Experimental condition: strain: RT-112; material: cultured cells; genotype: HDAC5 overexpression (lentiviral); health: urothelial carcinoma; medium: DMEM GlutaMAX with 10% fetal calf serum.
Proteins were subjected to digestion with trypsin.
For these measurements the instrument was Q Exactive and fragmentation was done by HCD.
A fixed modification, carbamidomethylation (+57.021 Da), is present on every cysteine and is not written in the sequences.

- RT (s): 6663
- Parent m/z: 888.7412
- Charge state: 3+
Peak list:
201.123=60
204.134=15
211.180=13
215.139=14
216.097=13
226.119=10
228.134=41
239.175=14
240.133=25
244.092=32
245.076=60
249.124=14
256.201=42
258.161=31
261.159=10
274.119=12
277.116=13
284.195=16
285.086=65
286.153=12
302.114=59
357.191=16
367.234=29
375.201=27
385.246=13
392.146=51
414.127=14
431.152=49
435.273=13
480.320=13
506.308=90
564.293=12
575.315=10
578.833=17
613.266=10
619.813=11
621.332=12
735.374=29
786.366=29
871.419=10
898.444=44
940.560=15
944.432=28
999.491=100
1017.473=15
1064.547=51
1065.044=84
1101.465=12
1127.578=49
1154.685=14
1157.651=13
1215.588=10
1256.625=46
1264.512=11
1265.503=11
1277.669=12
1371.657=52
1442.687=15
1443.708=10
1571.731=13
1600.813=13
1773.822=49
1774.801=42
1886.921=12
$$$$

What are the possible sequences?
1) SIWDEFISDEADEKTYNDALFR (0.99)

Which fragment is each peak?
435.273: y3 +LFR, 506.308: y4 +A, 621.332: y5 +D, 735.374: y6 +N, 898.444: y7 +Y, 999.491: y8 +T, 1127.578: y9 +K, 564.293: y9^2+, 1256.625: y10 +E, 1371.657: y11 +D, 1442.687: y12 +A, 1571.731: y13 +E, 786.366: y13^2+, 1773.822: y15 +SD, 1017.473: y17^2+ +FI, 201.123: b2 +SI, 619.813: y10-H2O^2+, 613.266: b5-H2O, 392.146: internal DEF, 431.152: internal WDE

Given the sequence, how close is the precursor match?
By calculation the m/z is 888.7415, which means an error of -0.4 ppm.

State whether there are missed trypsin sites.
Yes; the enzyme missed 1, after K14.

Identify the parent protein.
Claudin domain-containing protein 1 (CLDND1, Q9NY35), residues 49 to 70.

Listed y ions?
y3, y4, y5, y6, y7, y8, y9, y10, y11, y12, y13, y15 and y17.